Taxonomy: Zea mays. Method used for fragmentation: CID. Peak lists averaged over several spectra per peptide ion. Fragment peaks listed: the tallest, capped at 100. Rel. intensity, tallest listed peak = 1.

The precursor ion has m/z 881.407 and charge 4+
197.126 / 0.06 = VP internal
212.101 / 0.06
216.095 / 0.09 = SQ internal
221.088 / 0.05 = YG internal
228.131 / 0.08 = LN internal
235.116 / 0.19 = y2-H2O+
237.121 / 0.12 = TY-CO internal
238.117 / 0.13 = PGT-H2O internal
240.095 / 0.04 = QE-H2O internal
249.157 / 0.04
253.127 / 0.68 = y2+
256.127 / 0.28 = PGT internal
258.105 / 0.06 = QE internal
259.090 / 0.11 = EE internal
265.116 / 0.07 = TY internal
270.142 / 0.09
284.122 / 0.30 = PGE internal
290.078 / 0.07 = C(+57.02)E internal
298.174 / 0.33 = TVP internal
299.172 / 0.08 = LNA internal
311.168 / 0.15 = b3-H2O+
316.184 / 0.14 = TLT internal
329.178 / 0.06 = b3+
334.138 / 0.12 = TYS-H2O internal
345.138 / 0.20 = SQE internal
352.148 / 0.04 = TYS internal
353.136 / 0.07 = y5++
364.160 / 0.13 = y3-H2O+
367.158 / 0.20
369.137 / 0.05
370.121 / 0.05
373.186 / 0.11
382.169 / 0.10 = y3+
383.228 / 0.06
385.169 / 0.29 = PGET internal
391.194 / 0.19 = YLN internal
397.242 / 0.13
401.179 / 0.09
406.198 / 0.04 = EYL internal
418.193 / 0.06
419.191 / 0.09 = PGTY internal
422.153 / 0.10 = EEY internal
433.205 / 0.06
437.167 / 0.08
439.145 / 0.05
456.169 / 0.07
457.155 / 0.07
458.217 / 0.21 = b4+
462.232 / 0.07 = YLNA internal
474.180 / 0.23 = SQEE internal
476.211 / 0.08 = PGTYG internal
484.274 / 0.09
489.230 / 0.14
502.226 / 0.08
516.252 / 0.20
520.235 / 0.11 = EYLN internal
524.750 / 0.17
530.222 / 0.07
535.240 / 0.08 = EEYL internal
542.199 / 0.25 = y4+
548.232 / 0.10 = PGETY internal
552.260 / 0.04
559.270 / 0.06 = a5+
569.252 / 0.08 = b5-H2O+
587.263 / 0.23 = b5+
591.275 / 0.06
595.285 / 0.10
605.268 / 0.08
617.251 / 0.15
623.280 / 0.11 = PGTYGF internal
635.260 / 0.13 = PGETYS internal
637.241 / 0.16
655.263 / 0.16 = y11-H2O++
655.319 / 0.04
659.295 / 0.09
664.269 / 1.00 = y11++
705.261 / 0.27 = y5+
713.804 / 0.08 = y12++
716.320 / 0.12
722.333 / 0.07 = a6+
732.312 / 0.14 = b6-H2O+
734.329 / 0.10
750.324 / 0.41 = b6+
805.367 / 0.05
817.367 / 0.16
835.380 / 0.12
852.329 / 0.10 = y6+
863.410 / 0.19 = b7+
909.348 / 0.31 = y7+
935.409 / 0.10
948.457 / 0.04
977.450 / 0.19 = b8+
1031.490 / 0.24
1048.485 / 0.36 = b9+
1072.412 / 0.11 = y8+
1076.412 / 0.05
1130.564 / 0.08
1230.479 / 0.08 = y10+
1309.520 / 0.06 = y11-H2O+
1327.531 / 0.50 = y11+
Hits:
* ISQEEYLNAPGETYSVTLTVPGTYGFYC(+57.02)EPH	99%
Modifications: carbamidomethylation on C28
Formula: C159H228N36O53S
Explained intensity: 73%
Bonds covered: 17 of 30